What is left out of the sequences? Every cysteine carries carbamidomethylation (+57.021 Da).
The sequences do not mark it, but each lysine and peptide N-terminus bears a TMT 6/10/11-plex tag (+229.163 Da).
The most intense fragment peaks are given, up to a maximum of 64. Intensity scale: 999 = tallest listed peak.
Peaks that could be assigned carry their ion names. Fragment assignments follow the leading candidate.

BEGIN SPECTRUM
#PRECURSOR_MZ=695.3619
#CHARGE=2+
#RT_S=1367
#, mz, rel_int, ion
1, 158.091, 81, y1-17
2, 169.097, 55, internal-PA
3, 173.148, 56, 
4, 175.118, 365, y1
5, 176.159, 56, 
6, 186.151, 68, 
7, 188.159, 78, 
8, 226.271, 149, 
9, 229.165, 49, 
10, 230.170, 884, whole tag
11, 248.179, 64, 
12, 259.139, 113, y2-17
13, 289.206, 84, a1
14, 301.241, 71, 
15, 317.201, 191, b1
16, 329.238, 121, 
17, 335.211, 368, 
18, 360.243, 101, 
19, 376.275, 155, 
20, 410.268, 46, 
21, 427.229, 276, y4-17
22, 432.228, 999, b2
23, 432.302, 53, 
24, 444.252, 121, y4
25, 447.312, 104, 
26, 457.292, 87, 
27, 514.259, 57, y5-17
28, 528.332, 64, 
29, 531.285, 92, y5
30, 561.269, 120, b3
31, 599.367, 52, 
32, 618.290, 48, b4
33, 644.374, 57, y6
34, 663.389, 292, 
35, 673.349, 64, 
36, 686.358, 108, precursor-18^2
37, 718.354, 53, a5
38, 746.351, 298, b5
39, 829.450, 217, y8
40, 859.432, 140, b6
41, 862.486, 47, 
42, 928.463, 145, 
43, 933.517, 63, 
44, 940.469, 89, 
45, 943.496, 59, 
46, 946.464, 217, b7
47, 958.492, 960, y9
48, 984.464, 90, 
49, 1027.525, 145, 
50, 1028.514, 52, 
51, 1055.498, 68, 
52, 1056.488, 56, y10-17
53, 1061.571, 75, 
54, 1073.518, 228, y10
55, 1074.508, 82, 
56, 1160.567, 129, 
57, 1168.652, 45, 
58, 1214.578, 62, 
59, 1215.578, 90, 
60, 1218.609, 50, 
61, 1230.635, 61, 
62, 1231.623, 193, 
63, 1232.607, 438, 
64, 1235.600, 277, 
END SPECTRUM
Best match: SDEGQLSPATR [secure, 99%]
Modifications: only the fixed ones; Protein match: Plectin (PLEC, Q15149); Species: Homo sapiens

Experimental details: Derived from Homo sapiens. Sample conditions: strain: SaOS-2; material: osteosarcoma cells; tmt mix: MST4 overexpression and empty vector control, three replicates each. The peptides come from proteins digested with trypsin. The spectra come from Orbitrap Fusion, and fragmentation was by HCD.